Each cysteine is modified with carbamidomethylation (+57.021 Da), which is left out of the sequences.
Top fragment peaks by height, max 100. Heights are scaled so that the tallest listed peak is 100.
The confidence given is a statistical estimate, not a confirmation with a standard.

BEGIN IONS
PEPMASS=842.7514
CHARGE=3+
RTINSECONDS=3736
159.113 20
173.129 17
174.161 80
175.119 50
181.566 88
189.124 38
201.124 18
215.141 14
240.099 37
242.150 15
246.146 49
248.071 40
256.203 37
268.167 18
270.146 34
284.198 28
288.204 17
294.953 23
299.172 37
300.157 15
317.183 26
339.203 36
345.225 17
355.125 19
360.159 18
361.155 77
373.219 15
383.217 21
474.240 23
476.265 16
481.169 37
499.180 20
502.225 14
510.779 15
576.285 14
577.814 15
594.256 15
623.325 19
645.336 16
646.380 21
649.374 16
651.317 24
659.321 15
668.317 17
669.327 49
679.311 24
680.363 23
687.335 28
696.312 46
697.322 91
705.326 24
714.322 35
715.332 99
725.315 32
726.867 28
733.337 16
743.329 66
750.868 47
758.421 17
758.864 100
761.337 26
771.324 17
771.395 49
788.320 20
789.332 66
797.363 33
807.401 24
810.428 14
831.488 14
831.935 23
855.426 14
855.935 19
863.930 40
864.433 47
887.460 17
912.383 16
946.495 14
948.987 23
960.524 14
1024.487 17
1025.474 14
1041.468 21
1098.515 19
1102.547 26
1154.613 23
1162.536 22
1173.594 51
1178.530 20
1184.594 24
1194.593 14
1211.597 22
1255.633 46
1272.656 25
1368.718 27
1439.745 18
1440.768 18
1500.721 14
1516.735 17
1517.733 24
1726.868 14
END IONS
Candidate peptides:
* EQDGSLK(+42.01)PLPAK(+42.01)H(+15.99)IDTGMGFER (prob. 0.20)
* EQDGSLK(+42.01)P(+15.99)LPAK(+42.01)HIDTGMGFER (prob. 0.15)
The peaks do not settle the modification site.
Assigned peaks for the leading candidate: y13^2 758.86 | y1 175.12 | y15^2 13C 864.43 | y6 696.31 | y15^2 863.93 | b2-H2O 240.10 | y7 797.36 | y13 13C 1517.73 | y16^2 948.99 | y10 1178.53 | b5-H2O 499.18 | y15-NH3^2 13C 855.94 | b3-H2O 355.13 | y13 1516.74 | y8 912.38 | y15-NH3^2 855.43 | y9 1025.47 | y15 1726.87

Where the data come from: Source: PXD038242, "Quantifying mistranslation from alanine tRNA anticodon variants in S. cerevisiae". The sample is from Saccharomyces cerevisiae. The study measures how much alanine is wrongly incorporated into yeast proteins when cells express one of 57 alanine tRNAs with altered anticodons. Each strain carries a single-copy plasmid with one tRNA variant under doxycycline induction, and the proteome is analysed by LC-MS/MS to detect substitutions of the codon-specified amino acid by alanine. Sample details: material: cells; medium: medium lacking leucine and uracil. Digestion protease: trypsin. Mass spectrometer Orbitrap Eclipse, fragmentation HCD.